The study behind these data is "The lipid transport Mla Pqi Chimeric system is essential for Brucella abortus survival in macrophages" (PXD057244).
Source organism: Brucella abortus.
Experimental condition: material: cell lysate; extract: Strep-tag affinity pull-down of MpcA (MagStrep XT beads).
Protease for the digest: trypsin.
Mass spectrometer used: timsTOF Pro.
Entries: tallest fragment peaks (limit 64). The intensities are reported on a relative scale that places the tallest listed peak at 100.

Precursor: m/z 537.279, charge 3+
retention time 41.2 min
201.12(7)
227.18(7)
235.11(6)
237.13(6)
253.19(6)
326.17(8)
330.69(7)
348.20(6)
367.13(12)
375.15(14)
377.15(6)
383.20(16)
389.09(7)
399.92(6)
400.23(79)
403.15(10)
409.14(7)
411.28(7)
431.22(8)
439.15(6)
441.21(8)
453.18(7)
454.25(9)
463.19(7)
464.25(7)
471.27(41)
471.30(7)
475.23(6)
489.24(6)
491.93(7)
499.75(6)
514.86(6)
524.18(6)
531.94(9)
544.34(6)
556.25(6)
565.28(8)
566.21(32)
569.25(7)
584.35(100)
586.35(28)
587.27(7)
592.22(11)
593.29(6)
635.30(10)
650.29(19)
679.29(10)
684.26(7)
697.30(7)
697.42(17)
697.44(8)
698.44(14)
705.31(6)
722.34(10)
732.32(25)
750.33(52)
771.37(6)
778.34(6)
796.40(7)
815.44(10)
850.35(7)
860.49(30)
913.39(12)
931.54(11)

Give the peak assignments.
400.23  y3 +PQR
471.27  y4 +A
584.35  y5 +L
697.44  y6 +I
860.49  y7 +Y
931.54  y8 +A
566.21  b5
679.29  b6 +L
750.33  b7 +A
913.39  b8 +Y
383.20  y3-NH3
454.25  y4-NH3
732.32  b7-H2O
722.34  a7
227.18  internal IL
235.11  internal AY
348.20  internal LAY
403.15  internal TDGE

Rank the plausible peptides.
YTDGELAYILAPQR
Est. probability: 99%